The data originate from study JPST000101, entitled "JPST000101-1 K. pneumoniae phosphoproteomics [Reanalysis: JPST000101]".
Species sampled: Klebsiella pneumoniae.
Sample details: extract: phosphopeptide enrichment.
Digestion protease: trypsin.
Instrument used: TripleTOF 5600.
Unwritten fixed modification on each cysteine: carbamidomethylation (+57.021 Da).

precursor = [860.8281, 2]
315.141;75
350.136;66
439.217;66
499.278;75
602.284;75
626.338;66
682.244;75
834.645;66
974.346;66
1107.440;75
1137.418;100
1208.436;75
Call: YGEYAYY(ph)EYEYK 45% or YGEYAYYEY(ph)EYK 25% or YGEYAYYEYEY(ph)K 20%
Neutral mass: 1719.642 Da
Ion assignments, assuming the first:
439.217 → y3
602.284 → y4
974.346 → y6
1137.418 → y7
1208.436 → y8
350.136 → b3